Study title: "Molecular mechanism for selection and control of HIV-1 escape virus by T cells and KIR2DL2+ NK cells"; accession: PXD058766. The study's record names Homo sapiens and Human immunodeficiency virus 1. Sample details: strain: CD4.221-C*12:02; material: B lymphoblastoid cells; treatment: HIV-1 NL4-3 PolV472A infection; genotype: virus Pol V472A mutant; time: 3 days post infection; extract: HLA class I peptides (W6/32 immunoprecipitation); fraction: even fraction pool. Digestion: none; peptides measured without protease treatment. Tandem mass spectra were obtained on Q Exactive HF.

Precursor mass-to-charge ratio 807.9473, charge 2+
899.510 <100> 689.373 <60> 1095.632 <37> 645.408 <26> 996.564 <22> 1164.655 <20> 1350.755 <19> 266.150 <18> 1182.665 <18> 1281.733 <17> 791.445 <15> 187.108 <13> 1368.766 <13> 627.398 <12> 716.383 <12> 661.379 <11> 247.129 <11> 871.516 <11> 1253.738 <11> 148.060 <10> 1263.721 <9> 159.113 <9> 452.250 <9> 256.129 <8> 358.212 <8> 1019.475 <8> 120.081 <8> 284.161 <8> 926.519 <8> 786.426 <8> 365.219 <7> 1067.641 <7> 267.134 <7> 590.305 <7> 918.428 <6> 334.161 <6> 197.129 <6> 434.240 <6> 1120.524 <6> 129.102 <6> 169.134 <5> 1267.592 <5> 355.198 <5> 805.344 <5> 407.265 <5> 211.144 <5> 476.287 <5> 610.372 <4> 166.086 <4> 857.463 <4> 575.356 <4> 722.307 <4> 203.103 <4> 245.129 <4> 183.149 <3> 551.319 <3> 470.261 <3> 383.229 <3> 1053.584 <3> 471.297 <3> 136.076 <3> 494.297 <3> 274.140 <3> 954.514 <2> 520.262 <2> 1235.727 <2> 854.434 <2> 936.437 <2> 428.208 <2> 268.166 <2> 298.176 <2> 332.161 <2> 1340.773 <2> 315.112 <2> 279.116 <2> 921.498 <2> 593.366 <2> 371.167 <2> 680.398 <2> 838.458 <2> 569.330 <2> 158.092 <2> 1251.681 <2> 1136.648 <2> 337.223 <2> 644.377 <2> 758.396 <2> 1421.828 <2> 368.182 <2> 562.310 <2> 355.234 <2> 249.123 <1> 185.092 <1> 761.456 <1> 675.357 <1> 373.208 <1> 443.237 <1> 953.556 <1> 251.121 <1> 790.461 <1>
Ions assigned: 148.060 -> y1 +E | 247.129 -> y2 +V | 334.161 -> y3 +S | 520.262 -> y5 +SV | 716.383 -> y7 +PV | 926.519 -> y9 +PL | 443.237 -> b4 | 590.305 -> b5 +F | 689.373 -> b6 +V | 786.426 -> b7 +P | 899.510 -> b8 +L | 996.564 -> b9 +P | 1095.632 -> b10 +V | 1182.665 -> b11 +S | 1281.733 -> b12 +V | 1368.766 -> b13 +S | 1164.655 -> b11-H2O | 1263.721 -> b12-H2O | 1350.755 -> b13-H2O | 562.310 -> a5 | 661.379 -> a6 | 871.516 -> a8 | 1067.641 -> a10 | 1253.738 -> a12 | 1340.773 -> a13 | 159.113 -> internal-VS-CO | 169.134 -> internal-VP-CO | 183.149 -> internal-PL-CO | 187.108 -> internal-VS | 197.129 -> internal-VP | 211.144 -> internal-PL | 256.129 -> internal-SVS-H2O | 266.150 -> internal-PVS-H2O | 274.140 -> internal-SVS | 284.161 -> internal-PVS | 373.208 -> internal-VSVS | 383.229 -> internal-PVSV | 407.265 -> internal-VPLP | 470.261 -> internal-PVSVS | 494.297 -> internal-PLPVS | 569.330 -> internal-PVSVSV | 593.366 -> internal-PLPVSV | 120.081 -> imm(F)
What it could be: {"SRAQFVPLPVSVSVE": "99%"}
Mods: none; Calculated mass: 1613.8777 Da; Precursor mass error: +1.4 ppm; Intensity explained: 70%; Precursor neutral mass: 1613.880 Da